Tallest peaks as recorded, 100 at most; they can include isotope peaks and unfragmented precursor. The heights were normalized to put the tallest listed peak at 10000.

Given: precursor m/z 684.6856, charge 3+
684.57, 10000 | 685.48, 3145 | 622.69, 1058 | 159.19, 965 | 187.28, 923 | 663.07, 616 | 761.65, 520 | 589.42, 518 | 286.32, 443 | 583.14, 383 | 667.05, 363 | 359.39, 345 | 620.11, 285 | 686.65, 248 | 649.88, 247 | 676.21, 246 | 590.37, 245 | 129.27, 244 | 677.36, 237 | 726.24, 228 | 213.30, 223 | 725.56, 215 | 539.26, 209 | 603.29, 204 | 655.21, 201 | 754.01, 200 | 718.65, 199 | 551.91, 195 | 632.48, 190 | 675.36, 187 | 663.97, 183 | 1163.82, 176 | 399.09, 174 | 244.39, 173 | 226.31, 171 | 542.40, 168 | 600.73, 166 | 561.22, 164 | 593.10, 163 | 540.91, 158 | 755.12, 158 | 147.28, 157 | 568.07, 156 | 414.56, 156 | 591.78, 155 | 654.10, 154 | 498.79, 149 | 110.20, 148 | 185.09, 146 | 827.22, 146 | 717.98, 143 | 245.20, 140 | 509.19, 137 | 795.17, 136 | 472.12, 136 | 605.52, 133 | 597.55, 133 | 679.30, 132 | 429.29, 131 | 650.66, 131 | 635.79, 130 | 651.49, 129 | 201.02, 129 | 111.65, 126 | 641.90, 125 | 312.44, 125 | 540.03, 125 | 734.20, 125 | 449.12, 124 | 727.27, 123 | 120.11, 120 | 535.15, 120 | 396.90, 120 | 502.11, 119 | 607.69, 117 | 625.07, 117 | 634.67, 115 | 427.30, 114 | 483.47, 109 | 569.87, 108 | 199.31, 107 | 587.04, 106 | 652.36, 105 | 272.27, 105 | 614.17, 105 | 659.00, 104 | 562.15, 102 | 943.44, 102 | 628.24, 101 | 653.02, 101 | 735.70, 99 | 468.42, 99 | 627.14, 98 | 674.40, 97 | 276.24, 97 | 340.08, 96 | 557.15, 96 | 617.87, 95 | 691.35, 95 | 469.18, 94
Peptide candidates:
1) SVVLMSHLGRPDGVPM[+15.9949]PDK selected as M+1 (0.90)
PTMs: oxidation on M16
Calculated monoisotopic mass: 2050.0340 Da
Intensity explained: 19%
Protein match: Phosphoglycerate kinase 1 (Pgk1, P09411)
Order not fixed by the main ion series: S1-V2, H7-L8, G9-R10, D12-V14, P15-M16, P17-D18
Interpreted peaks: Imm-H 110.20, y1-H2O 129.27, y1 147.28, a2 159.19, b2 187.28, b3 286.32, y3 359.39, b10^2 540.91, b11^2 589.42, y11^2 593.10, y5 603.29, y17^3 622.69, y13^2 717.98, y14^2 761.65, y15^2 827.22

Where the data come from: Sampled organism(s): Mus musculus. The proteins underwent trypsin digestion. MS/MS on Orbitrap Fusion Lumos, fragmentation by HCD. Expect fragment mass errors of up to 0.5 m/z.